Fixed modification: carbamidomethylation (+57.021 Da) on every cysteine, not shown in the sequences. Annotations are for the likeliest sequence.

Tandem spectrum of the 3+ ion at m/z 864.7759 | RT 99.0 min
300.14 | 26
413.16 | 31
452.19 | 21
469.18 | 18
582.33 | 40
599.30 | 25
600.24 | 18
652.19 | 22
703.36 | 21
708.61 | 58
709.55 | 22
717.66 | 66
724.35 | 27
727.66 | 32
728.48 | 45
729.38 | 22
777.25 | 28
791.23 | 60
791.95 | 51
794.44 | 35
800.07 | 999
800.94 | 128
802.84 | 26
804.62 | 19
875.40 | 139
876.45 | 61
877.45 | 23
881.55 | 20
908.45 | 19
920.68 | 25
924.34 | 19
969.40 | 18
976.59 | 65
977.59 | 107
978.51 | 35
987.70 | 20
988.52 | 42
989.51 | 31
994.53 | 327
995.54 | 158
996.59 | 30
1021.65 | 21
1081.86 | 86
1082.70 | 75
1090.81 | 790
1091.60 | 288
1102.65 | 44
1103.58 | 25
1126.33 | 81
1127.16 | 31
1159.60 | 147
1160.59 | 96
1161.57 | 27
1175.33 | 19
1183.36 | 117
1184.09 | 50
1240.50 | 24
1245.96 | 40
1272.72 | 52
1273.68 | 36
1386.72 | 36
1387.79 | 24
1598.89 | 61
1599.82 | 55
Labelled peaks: y4 = 452.19, y5 = 599.30, y5++ = 300.14, y6 = 728.48, y7 = 875.40, y8 = 988.52, y9 = 1102.65, y10 = 1159.60, y11 = 1272.72, y12 = 1386.72, y14 = 1598.89, y14++ = 800.07, y16++ = 920.68, y19++ = 1090.81, y20++ = 1126.33, y21++ = 1183.36, b4 = 413.16, b8 = 881.55, b9 = 994.53, b15++ = 802.84, y5-NH3 = 582.33, y19-H2O++ = 1081.86, b9-H2O = 976.59, y17++ or b9-NH3 = 977.59, y6 isotope = 729.38, y7 isotope = 876.45, y8 isotope = 989.51, b9 isotope = 995.54, y9 isotope = 1103.58, y10 isotope = 1160.59, y11 isotope = 1273.68, y12 isotope = 1387.79, y14 isotope = 1599.82
Candidates:
- LNNAPENKLPN[Deamidated]NLGNIFEFSFAK, probability 50%
- LNNAPENKLPNN[Deamidated]LGNIFEFSFAK, probability 35%
- LNNAPENKLPNNLGN[Deamidated]IFEFSFAK, probability 10%
Protein match: Protein p97 cilium adhesin (P97, Q601L9)
Protein positions: 244-266
Measured neutral mass: 2591.306 Da

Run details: Species in the dataset: Mesomycoplasma hyopneumoniae 232 and Mycoplasma feriruminatoris. Sample details: strain: 232; material: cells; medium: Hayflick medium without glucose with 0.5% sodium pyruvate; time: 48 h growth. The protein sample was treated with trypsin for digestion. Note that the data were acquired on LTQ Orbitrap Velos with CID fragmentation. Expect fragment mass errors of up to 0.5 m/z.